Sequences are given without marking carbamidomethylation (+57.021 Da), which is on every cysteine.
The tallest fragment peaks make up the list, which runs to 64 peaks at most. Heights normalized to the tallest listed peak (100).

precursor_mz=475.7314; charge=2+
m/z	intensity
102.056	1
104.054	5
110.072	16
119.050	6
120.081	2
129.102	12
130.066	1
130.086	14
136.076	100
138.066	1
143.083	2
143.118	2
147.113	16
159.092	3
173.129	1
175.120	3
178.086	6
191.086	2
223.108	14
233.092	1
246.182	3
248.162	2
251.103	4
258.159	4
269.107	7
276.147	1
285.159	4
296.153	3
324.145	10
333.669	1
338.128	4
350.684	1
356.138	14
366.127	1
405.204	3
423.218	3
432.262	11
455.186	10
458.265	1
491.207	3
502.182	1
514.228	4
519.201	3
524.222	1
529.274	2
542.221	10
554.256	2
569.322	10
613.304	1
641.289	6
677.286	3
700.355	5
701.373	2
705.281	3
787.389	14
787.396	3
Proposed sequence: YAM[Oxidation]HWVK
Assignment confidence: confident
Molecular formula: C45H63N11O10S | Calculated mass: 949.4480 Da | Cleavages seen: 5 of 6 | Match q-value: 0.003 | Termini: one end was not made by the enzyme | Order taken from the database: A2-M3
Identified fragments:
| m/z | ion |
|---|---|
| 104.054 | M immonium |
| 110.072 | H immonium |
| 129.102 | y1-H2O |
| 130.086 | y1-NH3 |
| 136.076 | Y immonium |
| 147.113 | y1 |
| 159.092 | W immonium |
| 246.182 | y2 |
| 251.103 | b4-H2O 2+ |
| 285.159 | y4 2+ |
| 296.153 | int(HW-CO) |
| 324.145 | int(HW) |
| 356.138 | int(AM[Oxidation]H) |
| 423.218 | int(HWV) |
| 432.262 | y3 |
| 491.207 | a4 |
| 519.201 | b4 |
| 542.221 | int(AM[Oxidation]HW) |
| 569.322 | y4 |
| 677.286 | a5 |
| 705.281 | b5 |
| 787.389 | y6 |

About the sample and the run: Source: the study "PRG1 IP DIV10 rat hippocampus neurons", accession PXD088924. Taxonomy: Rattus norvegicus. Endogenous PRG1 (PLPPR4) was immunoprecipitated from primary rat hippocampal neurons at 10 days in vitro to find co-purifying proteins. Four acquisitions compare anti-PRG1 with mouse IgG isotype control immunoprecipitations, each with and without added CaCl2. Sample conditions: material: primary hippocampal neurons, immunoprecipitate; time: 10 days in vitro. The proteins had been digested by trypsin. The measurements were made on Q Exactive HF-X. Processing: isotope clusters collapsed and converted to charge 1; other peaks left as measured.